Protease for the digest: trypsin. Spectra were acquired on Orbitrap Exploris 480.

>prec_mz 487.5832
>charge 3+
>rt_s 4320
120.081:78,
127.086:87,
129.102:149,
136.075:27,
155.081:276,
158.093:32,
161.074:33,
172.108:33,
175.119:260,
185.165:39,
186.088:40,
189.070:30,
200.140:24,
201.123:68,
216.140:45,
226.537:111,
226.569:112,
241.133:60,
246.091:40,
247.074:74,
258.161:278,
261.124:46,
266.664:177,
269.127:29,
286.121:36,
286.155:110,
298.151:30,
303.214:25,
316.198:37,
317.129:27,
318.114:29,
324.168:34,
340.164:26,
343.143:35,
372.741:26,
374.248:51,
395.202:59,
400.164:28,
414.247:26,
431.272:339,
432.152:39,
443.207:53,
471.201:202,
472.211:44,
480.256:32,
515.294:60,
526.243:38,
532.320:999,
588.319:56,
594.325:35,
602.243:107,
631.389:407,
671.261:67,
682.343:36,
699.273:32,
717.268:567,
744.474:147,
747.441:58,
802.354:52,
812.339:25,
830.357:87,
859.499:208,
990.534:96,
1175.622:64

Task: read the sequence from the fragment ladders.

The precursor has m/z 487.5832 and charge 3+, which gives a neutral mass of 1459.728 Da.

From the C-terminus, the y series, with water plus one proton (19.018) as its origin:
y1 175.119: +156.101 = R
y2 303.214: +128.095 = K
y3 374.248: +71.034 = A
y4 431.272: +57.024 = G
y5 532.320: +101.048 = T
y6 631.389: +99.069 = V
y7 744.474: +113.085 = L/I
y8 859.499: +115.025 = D
y9 990.534: +131.035 = M
y 1175.622: +185.088 = a gap (could be A + N, or G + Q, in either order)
Intact peptide (MH+) less the final y ion: 285.11 = residues not identified by this step

The b ladder begins at 1.007 (a proton) and is read from the N-terminus:
b2 155.081: +154.074 = a gap (could be G + P, in either order)
b3 286.121: +131.040 = M
b4 343.143: +57.022 = G
b5 400.164: +57.021 = G
b6 471.201: +71.037 = A
b7 602.243: +131.042 = M
b8 717.268: +115.025 = D
b9 830.357: +113.089 = L/I

These singly charged ions give only part of the sequence: {154.074}MGGAMDLVTGAKR. I and L are not distinguished.

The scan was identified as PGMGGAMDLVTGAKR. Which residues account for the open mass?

Gap 154.074 -> PG (154.074)
The whole peptide comes to 1459.728 Da, against 1459.728 measured.

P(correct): 99%
Peak assignments: {"127.086": "a2", "155.081": "b2", "158.093": "y1-NH3", "161.074": "int(GM-CO)", "175.119": "y1", "186.088": "int(GGA)", "189.070": "int(GM)", "200.140": "int(AK)", "201.123": "int(VT)", "216.140": "y4++", "246.091": "int(GMG)", "247.074": "int(MD)", "266.664": "y5++", "286.121": "b3", "303.214": "y2", "316.198": "y6++", "317.129": "int(MGGA)", "318.114": "int(AMD)", "343.143": "b4", "372.741": "y7++", "374.248": "y3", "400.164": "b5", "414.247": "y4-NH3", "431.272": "y4", "443.207": "a6", "471.201": "b6", "515.294": "y5-NH3", "532.320": "y5", "588.319": "y12++", "602.243": "b7", "631.389": "y6", "682.343": "y14++", "717.268": "b8", "744.474": "y7", "802.354": "a9", "812.339": "b9-H2O", "830.357": "b9", "859.499": "y8", "990.534": "y9", "1175.622": "y12"}